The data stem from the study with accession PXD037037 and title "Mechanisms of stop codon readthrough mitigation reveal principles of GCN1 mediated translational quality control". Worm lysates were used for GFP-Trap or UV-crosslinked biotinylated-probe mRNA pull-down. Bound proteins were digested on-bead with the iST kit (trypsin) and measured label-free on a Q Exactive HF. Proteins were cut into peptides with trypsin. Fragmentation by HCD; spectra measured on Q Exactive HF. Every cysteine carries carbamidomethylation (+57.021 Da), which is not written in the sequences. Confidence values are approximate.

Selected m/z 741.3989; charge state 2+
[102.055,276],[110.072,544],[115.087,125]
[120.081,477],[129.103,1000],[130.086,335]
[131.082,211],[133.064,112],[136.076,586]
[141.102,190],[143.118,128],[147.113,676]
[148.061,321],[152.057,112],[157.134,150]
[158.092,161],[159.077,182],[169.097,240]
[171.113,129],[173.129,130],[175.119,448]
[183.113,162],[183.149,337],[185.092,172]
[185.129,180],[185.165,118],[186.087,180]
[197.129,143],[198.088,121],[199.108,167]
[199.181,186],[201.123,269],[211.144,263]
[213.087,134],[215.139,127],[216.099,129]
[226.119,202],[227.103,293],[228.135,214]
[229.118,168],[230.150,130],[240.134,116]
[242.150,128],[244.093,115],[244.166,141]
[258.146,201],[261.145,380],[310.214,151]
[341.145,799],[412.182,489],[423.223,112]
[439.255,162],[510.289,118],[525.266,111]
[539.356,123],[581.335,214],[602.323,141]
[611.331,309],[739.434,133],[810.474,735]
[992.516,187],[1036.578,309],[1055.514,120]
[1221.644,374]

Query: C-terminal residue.
E, glutamate.

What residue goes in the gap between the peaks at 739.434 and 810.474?
Spacing 71.040 -> alanine (A), residue mass 71.037.

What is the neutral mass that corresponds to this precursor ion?
The expression (m/z − 1.00728) × 2 evaluates to 1480.783 Da.

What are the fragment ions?
102.055 -> imm E; 148.061 -> y1; 230.150 -> b2; 261.145 -> y2; 539.356 -> b5; 602.323 -> b12-H2O^2; 611.331 -> b12^2; 739.434 -> b7; 810.474 -> b8; 1036.578 -> b10; 1221.644 -> b12

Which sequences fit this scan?
KTPLVEAAPENAIE
Conf.: high, 99%

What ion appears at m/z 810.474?
For m/z 810.474, the assignment is b8: the first 8 residues (KTPLVEAA), charge 1+.